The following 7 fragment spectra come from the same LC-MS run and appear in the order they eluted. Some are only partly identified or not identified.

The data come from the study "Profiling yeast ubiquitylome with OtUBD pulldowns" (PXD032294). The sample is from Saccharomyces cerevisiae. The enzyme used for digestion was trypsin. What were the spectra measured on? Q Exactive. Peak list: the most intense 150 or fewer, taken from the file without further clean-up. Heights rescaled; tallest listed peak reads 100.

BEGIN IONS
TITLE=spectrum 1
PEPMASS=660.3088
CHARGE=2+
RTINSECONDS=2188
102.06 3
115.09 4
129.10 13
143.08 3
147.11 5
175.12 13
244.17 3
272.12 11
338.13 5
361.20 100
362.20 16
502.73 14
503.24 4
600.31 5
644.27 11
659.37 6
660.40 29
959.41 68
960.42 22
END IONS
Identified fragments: none
Top hit: no confident match

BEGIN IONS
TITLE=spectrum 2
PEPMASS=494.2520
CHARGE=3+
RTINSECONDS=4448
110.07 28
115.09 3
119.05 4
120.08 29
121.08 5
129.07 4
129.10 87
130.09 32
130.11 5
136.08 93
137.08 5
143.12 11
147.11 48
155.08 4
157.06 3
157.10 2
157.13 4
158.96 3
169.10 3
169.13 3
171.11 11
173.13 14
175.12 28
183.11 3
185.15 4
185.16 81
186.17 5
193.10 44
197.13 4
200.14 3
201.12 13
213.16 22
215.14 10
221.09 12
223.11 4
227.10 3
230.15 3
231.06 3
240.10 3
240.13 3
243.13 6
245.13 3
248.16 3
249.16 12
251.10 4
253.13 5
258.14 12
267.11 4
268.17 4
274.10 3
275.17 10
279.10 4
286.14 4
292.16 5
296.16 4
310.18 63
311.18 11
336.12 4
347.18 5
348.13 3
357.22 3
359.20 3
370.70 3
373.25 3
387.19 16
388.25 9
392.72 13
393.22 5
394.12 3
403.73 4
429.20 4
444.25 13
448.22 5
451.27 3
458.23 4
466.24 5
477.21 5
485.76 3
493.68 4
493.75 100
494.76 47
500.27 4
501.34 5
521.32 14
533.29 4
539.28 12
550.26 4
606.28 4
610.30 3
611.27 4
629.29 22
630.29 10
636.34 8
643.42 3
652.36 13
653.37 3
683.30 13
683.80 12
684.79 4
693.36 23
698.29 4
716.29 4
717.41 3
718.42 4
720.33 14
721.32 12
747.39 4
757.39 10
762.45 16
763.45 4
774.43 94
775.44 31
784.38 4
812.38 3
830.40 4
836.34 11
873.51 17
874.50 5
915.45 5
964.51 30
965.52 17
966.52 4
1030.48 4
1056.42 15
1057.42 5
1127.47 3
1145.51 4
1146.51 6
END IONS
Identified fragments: none
Top hit: no peptide assigned

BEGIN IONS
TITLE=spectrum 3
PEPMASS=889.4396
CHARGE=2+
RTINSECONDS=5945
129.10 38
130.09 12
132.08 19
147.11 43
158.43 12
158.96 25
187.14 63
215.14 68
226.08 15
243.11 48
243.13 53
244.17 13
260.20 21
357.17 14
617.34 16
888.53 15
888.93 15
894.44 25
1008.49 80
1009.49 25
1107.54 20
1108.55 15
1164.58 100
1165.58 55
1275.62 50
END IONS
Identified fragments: none
Top hit: unknown

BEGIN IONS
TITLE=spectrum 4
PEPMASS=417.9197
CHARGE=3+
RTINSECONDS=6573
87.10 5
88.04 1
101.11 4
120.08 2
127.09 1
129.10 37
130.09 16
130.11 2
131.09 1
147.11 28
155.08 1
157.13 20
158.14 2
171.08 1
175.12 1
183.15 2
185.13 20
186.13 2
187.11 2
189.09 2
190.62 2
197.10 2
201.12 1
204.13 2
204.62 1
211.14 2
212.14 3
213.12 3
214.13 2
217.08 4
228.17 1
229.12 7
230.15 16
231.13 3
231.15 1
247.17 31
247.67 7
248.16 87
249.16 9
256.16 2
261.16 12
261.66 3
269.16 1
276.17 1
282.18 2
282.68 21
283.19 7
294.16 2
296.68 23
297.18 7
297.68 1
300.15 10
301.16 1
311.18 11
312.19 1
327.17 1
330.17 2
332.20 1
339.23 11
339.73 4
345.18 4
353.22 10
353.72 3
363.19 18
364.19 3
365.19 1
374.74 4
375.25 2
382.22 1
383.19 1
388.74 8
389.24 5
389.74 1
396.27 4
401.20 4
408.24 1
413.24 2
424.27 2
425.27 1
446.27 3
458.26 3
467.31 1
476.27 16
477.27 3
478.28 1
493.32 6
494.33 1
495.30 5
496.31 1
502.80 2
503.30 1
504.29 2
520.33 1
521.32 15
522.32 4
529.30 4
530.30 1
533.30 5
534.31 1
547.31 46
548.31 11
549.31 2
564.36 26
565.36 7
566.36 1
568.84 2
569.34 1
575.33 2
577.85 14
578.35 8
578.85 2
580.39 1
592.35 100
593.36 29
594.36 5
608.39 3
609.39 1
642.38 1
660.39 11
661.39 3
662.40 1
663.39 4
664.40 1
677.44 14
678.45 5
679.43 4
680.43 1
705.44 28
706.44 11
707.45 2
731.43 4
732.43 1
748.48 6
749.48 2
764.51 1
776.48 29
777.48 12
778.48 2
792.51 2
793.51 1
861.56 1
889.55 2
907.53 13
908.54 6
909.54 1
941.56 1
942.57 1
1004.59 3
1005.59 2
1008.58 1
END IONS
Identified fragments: none
Top hit: unknown

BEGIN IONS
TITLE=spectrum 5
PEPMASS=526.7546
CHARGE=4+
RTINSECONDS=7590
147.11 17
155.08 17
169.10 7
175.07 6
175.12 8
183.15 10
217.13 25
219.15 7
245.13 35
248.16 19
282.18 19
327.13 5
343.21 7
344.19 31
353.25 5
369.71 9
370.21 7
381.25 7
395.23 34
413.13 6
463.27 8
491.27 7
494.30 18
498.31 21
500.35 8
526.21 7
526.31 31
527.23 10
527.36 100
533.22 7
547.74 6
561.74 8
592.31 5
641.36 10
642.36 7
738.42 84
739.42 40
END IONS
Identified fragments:
m/z 147.11: y1
m/z 248.16: y2
m/z 395.23: y3
m/z 494.30: y4
m/z 641.36: y5
m/z 738.42: y6
m/z 369.71: y6(2+)
m/z 155.08: b2
m/z 561.74: b11(2+)
m/z 175.07: internal SS
m/z 217.13: internal PF-CO
m/z 245.13: internal PF
m/z 344.19: internal PFV
m/z 491.27: internal PFVF
m/z 592.31: internal PFVFT
m/z 370.21: y6(2+) 13C
m/z 642.36: y5 13C
m/z 739.42: y6 13C
Top hit: GPSSDSM(ox)HLGHMIPFVFTK (0.60); else GPSSDSMHLGHM(ox)IPFVFTK (0.30)
Protein: Tryptophan--tRNA ligase, cytoplasmic (WRS1, Q12109)
Protein's organism: Saccharomyces cerevisiae

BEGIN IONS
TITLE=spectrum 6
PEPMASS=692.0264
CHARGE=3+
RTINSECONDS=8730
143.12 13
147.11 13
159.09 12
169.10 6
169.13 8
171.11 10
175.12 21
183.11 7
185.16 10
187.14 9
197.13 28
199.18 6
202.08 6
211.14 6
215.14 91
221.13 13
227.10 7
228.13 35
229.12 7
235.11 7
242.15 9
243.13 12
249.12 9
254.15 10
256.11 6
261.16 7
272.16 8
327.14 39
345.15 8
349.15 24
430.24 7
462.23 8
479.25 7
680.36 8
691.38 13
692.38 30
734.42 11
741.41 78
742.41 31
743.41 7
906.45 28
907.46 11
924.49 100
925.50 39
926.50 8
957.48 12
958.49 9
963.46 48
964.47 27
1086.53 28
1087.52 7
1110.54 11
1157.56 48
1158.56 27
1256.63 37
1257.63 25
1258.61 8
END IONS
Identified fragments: none
Top hit: none found

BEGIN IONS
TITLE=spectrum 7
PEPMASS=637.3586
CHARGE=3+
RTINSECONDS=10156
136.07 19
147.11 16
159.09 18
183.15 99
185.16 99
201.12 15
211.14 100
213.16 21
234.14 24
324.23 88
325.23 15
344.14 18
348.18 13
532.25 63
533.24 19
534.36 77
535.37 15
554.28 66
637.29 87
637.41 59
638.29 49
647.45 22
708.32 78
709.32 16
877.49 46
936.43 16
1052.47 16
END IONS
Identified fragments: none
Top hit: unidentified